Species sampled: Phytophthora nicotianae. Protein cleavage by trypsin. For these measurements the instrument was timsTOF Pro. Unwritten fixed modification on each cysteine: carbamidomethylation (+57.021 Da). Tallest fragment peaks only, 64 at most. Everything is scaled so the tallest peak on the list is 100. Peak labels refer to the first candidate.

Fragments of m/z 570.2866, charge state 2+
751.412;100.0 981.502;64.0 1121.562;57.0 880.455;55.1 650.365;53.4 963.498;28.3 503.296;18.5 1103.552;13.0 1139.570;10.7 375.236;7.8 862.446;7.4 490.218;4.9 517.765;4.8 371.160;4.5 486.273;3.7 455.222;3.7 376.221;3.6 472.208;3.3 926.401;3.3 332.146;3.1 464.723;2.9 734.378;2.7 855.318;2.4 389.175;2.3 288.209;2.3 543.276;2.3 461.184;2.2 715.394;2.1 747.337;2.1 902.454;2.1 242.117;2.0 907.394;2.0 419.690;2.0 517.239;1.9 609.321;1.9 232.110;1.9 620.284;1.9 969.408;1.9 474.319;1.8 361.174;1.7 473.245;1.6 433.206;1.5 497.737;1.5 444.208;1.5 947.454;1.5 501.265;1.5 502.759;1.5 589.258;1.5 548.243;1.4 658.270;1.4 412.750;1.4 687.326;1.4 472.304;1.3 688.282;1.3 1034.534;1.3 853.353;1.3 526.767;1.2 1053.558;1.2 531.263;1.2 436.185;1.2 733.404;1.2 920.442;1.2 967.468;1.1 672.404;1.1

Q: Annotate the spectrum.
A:
- y3, 375.236
- y4, 503.296
- y5, 650.365
- y6, 751.412
- y7, 880.455
- y8, 981.502
- b5, 490.218
- y4-NH3, 486.273
- y6-H2O, 733.404
- y7-H2O, 862.446
- y8-H2O, 963.498
- y9-H2O, 1034.534
- y9-H2O 2+, 517.765
- b3-H2O, 242.117
- b4-H2O, 371.160
- b5-H2O, 472.208
- b7-H2O, 747.337
- b9-H2O, 947.454
- prec, 1139.570
- internal TET, 332.146

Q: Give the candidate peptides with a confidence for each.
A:
- SATETFQSLR	0.99

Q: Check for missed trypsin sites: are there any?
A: No site was missed.